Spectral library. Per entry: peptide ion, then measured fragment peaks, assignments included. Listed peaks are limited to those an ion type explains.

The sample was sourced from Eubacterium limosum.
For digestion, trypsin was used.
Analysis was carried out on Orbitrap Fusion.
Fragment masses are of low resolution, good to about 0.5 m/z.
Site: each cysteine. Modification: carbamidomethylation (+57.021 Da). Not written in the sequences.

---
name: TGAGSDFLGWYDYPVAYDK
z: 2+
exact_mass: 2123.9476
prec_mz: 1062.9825
mass: [471.3,692.4,749.3,855.5,970.6,971.5,1133.7,1134.7,1155.5,1319.6,1376.7,1377.8,1415.6,1433.8,1489.7,1490.7,1637.0]
abundance: [16.2,35.8,18.2,39.1,42.9,15.4,47.2,21.5,38.0,51.8,100.0,65.9,17.8,34.4,20.1,15.1,23.3]
ann: ["b6-18","y6","b8","y7","y8","y8 isotope","y9","y9 isotope","b11","y10","y11","y11 isotope","b13-18","b13","y12","y12 isotope","y13"]
Confidence: almost certain, 99%